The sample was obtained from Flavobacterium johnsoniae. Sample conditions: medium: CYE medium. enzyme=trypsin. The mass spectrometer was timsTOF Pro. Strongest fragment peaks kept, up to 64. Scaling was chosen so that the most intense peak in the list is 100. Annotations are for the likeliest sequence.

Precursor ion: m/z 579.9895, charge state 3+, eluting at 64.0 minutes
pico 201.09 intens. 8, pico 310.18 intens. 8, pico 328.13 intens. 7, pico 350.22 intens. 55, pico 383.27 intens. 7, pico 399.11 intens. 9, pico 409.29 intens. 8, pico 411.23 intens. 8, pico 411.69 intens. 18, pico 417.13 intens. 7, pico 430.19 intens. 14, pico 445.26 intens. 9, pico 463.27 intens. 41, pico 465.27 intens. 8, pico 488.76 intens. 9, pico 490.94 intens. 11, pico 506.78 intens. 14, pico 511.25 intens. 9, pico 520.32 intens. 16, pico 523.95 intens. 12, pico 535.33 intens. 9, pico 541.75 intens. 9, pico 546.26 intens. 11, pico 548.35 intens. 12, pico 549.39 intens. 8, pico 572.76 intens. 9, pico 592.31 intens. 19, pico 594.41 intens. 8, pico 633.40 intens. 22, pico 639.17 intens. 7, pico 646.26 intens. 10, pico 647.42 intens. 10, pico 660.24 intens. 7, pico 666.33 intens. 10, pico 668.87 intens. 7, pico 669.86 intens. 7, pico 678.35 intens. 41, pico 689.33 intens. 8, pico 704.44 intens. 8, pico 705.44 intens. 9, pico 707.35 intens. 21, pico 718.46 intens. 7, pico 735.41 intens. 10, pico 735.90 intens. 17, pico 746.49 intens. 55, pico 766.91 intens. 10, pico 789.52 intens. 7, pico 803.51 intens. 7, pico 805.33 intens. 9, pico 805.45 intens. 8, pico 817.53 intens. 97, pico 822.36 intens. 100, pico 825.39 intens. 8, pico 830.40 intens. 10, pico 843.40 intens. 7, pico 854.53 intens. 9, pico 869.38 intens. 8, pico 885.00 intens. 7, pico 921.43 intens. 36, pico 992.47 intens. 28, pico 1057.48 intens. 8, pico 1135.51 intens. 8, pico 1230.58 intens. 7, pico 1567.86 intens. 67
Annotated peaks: y4 at 463.27 | y5 +E at 592.31 | y6 +D at 707.35 | y7 +D at 822.36 | y7^2 at 411.69 | y8 +V at 921.43 | y9 +A at 992.47 | y12^2 +HLL at 678.35 | y14 +VL at 1567.86 | b4 at 383.27 | b5 +H at 520.32 | b6 +L at 633.40 | b7 +L at 746.49 | b8 +A at 817.53 | y4-H2O at 445.26 | y6-H2O at 689.33 | y7-NH3 at 805.33 | int(VLH) at 350.22 | int(DDEG) at 417.13 | int(DEGK) at 430.19
Sequences that fit:
1. GIVLHLLAVDDEGKMK (prob. 0.99)
Molecular formula: C77H132N20O23S; Calculated monoisotopic mass: 1736.9495 Da; Precursor mass error: -1.6 ppm; Matched intensity: 63%; Bond coverage: 10 of 15; Precursor neutral mass: 1736.947 Da